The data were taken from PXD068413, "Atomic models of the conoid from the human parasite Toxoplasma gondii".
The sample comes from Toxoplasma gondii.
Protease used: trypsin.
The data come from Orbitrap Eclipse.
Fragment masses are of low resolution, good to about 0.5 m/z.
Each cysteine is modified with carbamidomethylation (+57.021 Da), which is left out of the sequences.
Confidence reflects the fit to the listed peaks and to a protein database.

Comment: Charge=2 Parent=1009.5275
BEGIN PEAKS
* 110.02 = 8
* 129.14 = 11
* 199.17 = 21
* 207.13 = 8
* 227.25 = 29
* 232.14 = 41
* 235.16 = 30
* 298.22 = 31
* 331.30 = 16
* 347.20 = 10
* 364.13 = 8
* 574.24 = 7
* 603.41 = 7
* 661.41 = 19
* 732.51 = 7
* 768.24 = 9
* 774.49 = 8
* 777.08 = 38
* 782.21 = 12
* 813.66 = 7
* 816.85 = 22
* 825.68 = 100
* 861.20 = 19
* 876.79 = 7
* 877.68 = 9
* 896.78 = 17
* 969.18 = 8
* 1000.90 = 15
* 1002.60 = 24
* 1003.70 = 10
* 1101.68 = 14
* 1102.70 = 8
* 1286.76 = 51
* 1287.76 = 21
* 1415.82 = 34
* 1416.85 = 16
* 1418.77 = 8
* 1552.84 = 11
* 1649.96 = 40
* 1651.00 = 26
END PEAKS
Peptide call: LIAAPHEGQVNNLSQVDGR
Estimated confidence: confident, 99%
PTMs: none | Backbone bonds with an ion: 13 of 18 | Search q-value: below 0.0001 | Protein's organism: Toxoplasma gondii
Assigned peaks:
110.02 immonium H
199.17 a2
227.25 b2
232.14 y2
298.22 b3
347.20 y3
574.24 y5
603.41 b6
661.41 y6
732.51 b7
768.24 y14-H2O²⁺
774.49 y7
777.08 y14²⁺
825.68 y15²⁺
861.20 y16²⁺
896.78 y17²⁺
1000.90 precursor-H2O²⁺
1002.60 y9
1003.70 y9 isotope
1101.68 y10
1102.70 y10 isotope
1286.76 y12
1287.76 y12 isotope
1415.82 y13
1416.85 y13 isotope
1552.84 y14
1649.96 y15
1651.00 y15 isotope